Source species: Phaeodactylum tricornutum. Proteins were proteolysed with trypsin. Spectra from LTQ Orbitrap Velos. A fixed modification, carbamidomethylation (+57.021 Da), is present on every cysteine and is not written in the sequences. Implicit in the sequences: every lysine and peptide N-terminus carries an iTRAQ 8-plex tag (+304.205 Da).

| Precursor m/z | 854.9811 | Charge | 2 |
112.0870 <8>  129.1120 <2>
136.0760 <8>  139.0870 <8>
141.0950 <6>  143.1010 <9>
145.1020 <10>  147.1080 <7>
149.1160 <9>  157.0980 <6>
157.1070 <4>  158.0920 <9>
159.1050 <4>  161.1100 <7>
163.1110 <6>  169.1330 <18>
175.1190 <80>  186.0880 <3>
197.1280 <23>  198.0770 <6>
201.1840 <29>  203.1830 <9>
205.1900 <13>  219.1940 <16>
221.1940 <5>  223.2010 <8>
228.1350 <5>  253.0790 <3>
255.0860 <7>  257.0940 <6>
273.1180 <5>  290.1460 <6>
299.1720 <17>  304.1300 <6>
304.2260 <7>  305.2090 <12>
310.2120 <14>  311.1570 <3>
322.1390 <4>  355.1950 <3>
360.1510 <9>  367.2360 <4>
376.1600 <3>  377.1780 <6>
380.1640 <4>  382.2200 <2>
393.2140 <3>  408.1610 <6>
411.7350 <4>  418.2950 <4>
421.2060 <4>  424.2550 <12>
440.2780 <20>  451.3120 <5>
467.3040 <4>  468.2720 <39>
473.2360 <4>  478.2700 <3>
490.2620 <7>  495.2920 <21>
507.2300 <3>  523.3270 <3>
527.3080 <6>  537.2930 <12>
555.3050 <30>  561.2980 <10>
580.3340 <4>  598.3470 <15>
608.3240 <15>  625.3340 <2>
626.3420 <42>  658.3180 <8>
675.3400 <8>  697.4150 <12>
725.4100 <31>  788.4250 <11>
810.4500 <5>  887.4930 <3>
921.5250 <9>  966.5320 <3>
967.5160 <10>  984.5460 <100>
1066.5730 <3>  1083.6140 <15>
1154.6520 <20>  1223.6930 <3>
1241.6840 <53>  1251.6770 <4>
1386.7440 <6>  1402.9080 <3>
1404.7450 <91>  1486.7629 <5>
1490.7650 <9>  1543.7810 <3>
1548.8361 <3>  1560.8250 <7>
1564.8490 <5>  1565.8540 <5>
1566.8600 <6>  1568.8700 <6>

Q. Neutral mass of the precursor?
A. Evaluating 2 × (m/z − 1.00728) gives 1707.948 Da.

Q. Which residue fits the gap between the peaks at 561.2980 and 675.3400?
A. The gap is 114.0420, which matches asparagine (N), residue mass 114.0429.

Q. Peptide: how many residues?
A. Residue count: 13.

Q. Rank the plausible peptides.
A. YSAVPVINALSDR
Confidence in the match: almost certain

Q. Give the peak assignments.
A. y1 175.1190, y2 290.1460, y3 377.1780, y4 490.2620, y5 561.2980, y6 675.3400, y7 788.4250, y8 887.4930, y9 984.5460, y10 1083.6140, y11 1154.6520, y12 1241.6840, b1 468.2720, b2 555.3050, b3 626.3420, b4 725.4100, b6 921.5250, y1-H2O 157.1070, y1-NH3 158.0920, y2-NH3 273.1180, y3-NH3 360.1510, y4-NH3 473.2360, y6-NH3 658.3180, y9-H2O 966.5320, y9-NH3 967.5160, b2-H2O 537.2930, a1 440.2780, a2 527.3080, a3 598.3470, a4 697.4150, internal-VP-CO 169.1330, internal-NA 186.0880, internal-VP 197.1280, internal-IN 228.1350, internal-INA 299.1720, internal-PVI 310.2120, internal-SAVP 355.1950, internal-AVPV 367.2360, internal-PVIN 424.2550, internal-PVINA 495.2920, imm R-NH3 112.0870, imm R 129.1120, imm Y 136.0760

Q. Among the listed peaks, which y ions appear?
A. y1, y2, y3, y4, y5, y6, y7, y8, y9, y10, y11 and y12.